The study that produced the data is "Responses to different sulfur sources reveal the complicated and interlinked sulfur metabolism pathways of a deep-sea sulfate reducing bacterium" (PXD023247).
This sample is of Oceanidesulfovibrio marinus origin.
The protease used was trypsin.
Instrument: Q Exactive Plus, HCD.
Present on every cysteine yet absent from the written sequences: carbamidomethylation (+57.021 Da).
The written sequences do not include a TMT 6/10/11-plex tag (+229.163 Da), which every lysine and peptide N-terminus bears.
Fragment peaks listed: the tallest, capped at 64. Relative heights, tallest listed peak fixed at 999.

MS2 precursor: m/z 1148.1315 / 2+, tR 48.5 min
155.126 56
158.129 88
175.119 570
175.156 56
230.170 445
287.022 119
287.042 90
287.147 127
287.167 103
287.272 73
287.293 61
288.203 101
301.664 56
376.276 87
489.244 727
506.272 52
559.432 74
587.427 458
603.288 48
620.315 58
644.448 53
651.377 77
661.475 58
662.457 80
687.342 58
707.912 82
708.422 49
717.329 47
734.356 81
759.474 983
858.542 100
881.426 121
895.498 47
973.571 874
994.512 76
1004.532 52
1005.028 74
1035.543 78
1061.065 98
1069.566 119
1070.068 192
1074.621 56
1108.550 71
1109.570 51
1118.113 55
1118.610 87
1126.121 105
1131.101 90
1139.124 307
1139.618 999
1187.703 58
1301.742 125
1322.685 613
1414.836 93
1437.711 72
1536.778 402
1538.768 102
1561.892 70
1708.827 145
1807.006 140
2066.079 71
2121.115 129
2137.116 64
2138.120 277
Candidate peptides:
1. KGDVDTLNIFNNW[+31.9898]IR - highly likely
Modified residues: dioxidation on W13
Formula: C97[13C]8H165N25[15N]2O30
Theoretical neutral mass: 2294.2425 Da
Error: +2.6 ppm
Source protein: Amino acid ABC transporter substrate-binding protein (DQK91_17565, A0A6P1ZCS0)
Protein positions: 237-251
Protein's organism: Oceanidesulfovibrio marinus
Neutral mass: 2294.248 Da
Order not fixed by the main ion series: none
Peak annotations:
  175.119 y1
  230.170 tag ion
  288.203 y2
  489.244 y3-NH3
  506.272 y3
  559.432 a1
  587.427 b1
  603.288 y4-NH3
  620.315 y4
  644.448 b2
  651.377 b8++
  707.912 b9++
  717.329 y5-NH3
  734.356 y5
  759.474 b3
  858.542 b4
  881.426 y6
  895.498 b12++
  973.571 b5
  994.512 y7
  1004.532 b13++
  1005.028 b13++ isotope
  1061.065 b14++
  1074.621 b6
  1108.550 y8
  1139.124 precursor-H2O++
  1139.618 precursor-NH3++
  1187.703 b7
  1301.742 b8
  1322.685 y10
  1414.836 b9
  1437.711 y11
  1536.778 y12
  1561.892 b10
  1708.827 y14
  2121.115 b14